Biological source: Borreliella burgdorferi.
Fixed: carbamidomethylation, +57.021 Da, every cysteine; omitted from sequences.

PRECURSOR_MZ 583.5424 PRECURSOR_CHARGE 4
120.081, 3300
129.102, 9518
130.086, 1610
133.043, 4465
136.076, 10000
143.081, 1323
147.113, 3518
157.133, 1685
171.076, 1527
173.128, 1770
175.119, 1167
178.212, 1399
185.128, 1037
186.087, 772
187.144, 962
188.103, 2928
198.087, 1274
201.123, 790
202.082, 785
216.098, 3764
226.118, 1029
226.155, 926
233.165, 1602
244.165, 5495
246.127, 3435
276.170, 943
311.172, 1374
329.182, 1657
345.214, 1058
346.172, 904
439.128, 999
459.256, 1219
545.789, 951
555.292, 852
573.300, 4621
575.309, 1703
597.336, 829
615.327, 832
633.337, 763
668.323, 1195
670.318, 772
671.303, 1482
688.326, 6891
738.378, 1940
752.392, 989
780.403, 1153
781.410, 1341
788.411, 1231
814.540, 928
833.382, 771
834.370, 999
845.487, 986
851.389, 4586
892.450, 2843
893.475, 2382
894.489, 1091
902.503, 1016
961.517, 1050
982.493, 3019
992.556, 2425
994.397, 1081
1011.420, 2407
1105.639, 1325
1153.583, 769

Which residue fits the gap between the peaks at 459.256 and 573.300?
Observed difference: 114.044. Matching residue: asparagine (N). Residue mass: 114.043.

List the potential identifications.
* NTIFKNDKFIVCYDNNTPK [near certain, 99%]

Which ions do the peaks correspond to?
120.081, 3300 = imm F
129.102, 9518 = y(1)-H2O
130.086, 1610 = y(1)-NH3
133.043, 4465 = imm C(cam)
136.076, 10000 = imm Y
143.081, 1323 = unknown
147.113, 3518 = y(1)
157.133, 1685 = unknown
171.076, 1527 = unknown
173.128, 1770 = unknown
175.119, 1167 = unknown
178.212, 1399 = unknown
185.128, 1037 = unknown
186.087, 772 = unknown
187.144, 962 = unknown
188.103, 2928 = a(2)
198.087, 1274 = b(2)-H2O
201.123, 790 = unknown
202.082, 785 = unknown
216.098, 3764 = b(2)
226.118, 1029 = unknown
226.155, 926 = y(2)-H2O
233.165, 1602 = unknown
244.165, 5495 = y(2)
246.127, 3435 = unknown
276.170, 943 = internal FK
311.172, 1374 = b(3)-H2O
329.182, 1657 = b(3)
345.214, 1058 = y(3)
346.172, 904 = unknown
439.128, 999 = internal CYD
459.256, 1219 = y(4)
545.789, 951 = b(9)-H2O++
555.292, 852 = y(5)-H2O
573.300, 4621 = y(5)
575.309, 1703 = unknown
597.336, 829 = unknown
615.327, 832 = unknown
633.337, 763 = unknown
668.323, 1195 = y(16)+++
670.318, 772 = y(6)-H2O
671.303, 1482 = y(6)-NH3
688.326, 6891 = y(6)
738.378, 1940 = unknown
752.392, 989 = unknown
780.403, 1153 = unknown
781.410, 1341 = unknown
788.411, 1231 = unknown
814.540, 928 = unknown
833.382, 771 = y(7)-H2O
834.370, 999 = y(7)-NH3
845.487, 986 = unknown
851.389, 4586 = y(7)
892.450, 2843 = unknown
893.475, 2382 = unknown
894.489, 1091 = unknown
902.503, 1016 = unknown
961.517, 1050 = b(8)
982.493, 3019 = unknown
992.556, 2425 = unknown
994.397, 1081 = y(8)-NH3
1011.420, 2407 = y(8)
1105.639, 1325 = unknown
1153.583, 769 = unknown